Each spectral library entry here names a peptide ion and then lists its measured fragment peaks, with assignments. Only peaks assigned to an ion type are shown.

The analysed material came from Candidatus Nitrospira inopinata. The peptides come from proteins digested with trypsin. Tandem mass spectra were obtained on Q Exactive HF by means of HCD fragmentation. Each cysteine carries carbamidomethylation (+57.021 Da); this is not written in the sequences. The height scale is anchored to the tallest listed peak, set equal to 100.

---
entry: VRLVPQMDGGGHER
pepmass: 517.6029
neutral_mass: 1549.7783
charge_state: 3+
data:
  - [110.072, 10, "Imm-H"]
  - [158.093, 4, "y1-NH3+"]
  - [173.056, 6, "int(DG)"]
  - [175.119, 32, "y1+"]
  - [198.124, 4, "int(PQ-CO)"]
  - [221.115, 6, "y3++"]
  - [226.119, 24, "int(PQ)"]
  - [234.669, 4, "b4++"]
  - [239.151, 6, "b2-NH3+"]
  - [249.625, 6, "y4++"]
  - [256.178, 6, "b2+"]
  - [278.136, 7, "y5++"]
  - [283.195, 16, "b5++"]
  - [304.162, 7, "y2+"]
  - [306.647, 21, "y6++"]
  - [341.267, 3, "a3+"]
  - [347.225, 4, "b6++"]
  - [352.236, 3, "b3-NH3+"]
  - [364.160, 7, "y7++"]
  - [369.262, 10, "b3+"]
  - [440.336, 22, "a4+"]
  - [441.222, 5, "y3+"]
  - [468.331, 100, "b4+"]
  - [472.188, 7, "int(PQMD)"]
  - [498.243, 6, "y4+"]
  - [555.265, 11, "y5+"]
  - [565.382, 3, "b5+"]
  - [595.259, 4, "y6-NH3+"]
  - [612.286, 63, "y6+"]
  - [665.448, 13, "a6+"]
  - [693.442, 46, "b6+"]
  - [709.303, 5, "y7-H2O+"]
  - [710.289, 5, "y7-NH3+"]
  - [727.314, 54, "y7+"]
  - [840.343, 4, "y8-H2O+"]
  - [858.354, 30, "y8+"]
  - [939.509, 5, "b8+"]
  - [969.388, 6, "y9-NH3+"]
  - [986.410, 3, "y9+"]
Posterior probability: 0.99